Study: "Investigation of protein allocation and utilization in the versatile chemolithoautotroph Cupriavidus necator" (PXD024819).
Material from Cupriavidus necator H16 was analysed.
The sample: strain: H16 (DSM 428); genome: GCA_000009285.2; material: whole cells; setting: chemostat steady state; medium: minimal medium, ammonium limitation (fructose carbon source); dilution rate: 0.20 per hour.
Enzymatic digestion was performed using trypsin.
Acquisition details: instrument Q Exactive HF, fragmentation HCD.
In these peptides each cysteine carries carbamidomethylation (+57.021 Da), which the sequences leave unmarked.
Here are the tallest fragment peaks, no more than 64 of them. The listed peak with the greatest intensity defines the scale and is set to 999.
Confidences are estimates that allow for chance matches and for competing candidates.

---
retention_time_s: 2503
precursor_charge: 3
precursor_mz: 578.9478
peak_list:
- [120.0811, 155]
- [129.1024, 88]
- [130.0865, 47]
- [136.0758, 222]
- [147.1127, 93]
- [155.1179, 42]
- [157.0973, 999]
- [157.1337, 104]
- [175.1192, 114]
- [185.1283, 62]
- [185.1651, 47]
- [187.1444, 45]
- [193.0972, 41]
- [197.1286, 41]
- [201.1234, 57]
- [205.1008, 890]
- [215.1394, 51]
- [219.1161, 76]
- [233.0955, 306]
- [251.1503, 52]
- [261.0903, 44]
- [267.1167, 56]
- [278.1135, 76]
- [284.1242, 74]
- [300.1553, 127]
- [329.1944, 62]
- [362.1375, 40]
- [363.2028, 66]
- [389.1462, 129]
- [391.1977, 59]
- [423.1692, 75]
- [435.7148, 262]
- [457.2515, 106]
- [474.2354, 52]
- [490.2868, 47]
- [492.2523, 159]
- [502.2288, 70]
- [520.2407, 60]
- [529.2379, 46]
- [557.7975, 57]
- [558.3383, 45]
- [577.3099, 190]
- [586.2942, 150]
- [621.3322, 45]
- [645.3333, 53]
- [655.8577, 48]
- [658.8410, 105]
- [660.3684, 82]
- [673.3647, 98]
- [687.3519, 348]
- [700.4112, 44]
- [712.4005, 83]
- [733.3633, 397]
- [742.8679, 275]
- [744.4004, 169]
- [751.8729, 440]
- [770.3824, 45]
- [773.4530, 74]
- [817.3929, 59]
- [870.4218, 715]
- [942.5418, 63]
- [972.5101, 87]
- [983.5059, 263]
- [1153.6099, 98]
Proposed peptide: TMEGYGLIHFEQGPR, probability 0.99
Formula: C77H115N21O23S; Cleavages seen: 12 of 14; Measured neutral mass: 1733.822 Da; Residues whose order the peaks leave open: G6-L7, G13-P14
Fragment assignments:
y1: 175.1192
y3: 329.1944
y4: 457.2515
y5: 586.2942
y6: 733.3633
y7: 870.4218
y7(2+): 435.7148
y8: 983.5059
y8(2+): 492.2523
y10: 1153.6099
y10(2+): 577.3099
y11(2+): 658.8410
y12(2+): 687.3519
y13(2+): 751.8729
y14(2+): 817.3929
b2: 233.0955
b3: 362.1375
y13-18(2+): 742.8679
a2: 205.1008
internal-IH: 251.1503
internal-ME: 261.0903
internal-GYG: 278.1135
internal-GYGL: 391.1977
F immonium: 120.0811
Y immonium: 136.0758